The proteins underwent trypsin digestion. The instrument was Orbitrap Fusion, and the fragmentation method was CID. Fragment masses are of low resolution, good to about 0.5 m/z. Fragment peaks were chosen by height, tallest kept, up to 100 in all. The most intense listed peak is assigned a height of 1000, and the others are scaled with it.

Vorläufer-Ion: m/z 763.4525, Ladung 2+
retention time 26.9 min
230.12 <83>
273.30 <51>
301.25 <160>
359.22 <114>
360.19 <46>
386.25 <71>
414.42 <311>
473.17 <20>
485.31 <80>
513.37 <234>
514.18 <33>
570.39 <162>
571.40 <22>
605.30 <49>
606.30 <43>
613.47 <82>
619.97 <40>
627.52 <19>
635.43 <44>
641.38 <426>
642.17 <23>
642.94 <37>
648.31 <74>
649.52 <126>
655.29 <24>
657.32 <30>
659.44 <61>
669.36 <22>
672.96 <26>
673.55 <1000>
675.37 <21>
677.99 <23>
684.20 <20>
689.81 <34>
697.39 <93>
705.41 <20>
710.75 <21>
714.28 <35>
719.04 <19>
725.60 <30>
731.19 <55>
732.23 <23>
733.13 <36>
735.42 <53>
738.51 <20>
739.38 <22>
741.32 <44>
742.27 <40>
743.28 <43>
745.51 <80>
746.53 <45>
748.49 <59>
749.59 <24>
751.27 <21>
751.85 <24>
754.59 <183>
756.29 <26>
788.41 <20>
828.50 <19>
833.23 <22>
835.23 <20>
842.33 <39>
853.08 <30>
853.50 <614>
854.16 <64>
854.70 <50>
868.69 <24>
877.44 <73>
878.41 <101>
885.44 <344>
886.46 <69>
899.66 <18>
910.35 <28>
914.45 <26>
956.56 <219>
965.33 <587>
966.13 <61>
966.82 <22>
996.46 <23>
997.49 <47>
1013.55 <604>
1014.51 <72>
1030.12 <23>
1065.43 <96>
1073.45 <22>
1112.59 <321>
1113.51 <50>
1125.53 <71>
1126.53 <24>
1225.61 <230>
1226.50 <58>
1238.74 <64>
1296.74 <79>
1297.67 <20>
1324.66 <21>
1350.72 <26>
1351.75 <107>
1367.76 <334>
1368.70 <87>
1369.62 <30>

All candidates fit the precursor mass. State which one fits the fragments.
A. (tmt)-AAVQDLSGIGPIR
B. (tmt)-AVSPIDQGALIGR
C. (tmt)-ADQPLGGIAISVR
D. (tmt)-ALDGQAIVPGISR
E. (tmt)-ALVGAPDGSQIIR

Option E: (tmt)-ALVGAPDGSQIIR. Matched ions (b and y): 7 for A, 8 for B, 9 for C, 9 for D and 20 for E.

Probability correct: 0.99
Assigned peaks:
673.55 → y6
788.41 → y7
885.44 → y8
956.56 → y9
1013.55 → y10
1112.59 → y11
1225.61 → y12
301.25 → b1
414.42 → b2
513.37 → b3
570.39 → b4
641.38 → b5
738.51 → b6
853.50 → b7
997.49 → b9
1125.53 → b10
1238.74 → b11
1351.75 → b12
655.29 → y6-18
273.30 → a1
485.31 → a3
613.47 → a5 or y12^2+
754.59 → prec-18^2+
514.18 → b3 isotope
571.40 → b4 isotope
886.46 → y8 isotope
1014.51 → y10 isotope
1113.51 → y11 isotope
1126.53 → b10 isotope
1226.50 → y12 isotope